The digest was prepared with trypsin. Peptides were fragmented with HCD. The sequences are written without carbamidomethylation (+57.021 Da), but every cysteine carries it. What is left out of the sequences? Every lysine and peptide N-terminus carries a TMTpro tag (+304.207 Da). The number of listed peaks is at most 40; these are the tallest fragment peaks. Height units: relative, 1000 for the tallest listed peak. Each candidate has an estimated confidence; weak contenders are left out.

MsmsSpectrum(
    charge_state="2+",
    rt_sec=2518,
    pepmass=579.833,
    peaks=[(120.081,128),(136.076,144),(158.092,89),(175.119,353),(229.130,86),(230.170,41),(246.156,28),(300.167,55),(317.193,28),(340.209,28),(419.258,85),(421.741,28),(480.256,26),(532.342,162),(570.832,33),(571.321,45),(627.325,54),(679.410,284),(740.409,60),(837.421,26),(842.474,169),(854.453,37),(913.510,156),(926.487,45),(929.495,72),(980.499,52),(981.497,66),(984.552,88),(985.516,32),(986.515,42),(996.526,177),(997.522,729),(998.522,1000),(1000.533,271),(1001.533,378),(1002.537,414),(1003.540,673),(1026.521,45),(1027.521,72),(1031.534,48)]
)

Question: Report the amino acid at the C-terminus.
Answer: It is arginine (R).

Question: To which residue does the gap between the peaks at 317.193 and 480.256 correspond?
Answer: That is a gap of 163.063, so it matches tyrosine (Y) (residue mass 163.063).

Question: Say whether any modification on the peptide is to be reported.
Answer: No, nothing to report.

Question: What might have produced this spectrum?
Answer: NIFYAAR
Probability correct: 99%

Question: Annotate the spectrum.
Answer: 120.08 -> F immonium; 136.08 -> Y immonium; 158.09 -> y1-NH3; 175.12 -> y1; 229.13 -> y2-NH3; 246.16 -> y2; 300.17 -> y3-NH3; 317.19 -> y3; 419.26 -> b1; 480.26 -> y4; 532.34 -> b2; 570.83 -> p-H2O²⁺; 571.32 -> p-NH3²⁺; 627.33 -> y5; 679.41 -> b3; 740.41 -> y6; 842.47 -> b4; 913.51 -> b5; 984.55 -> b6

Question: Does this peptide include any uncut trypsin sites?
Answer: No site was missed.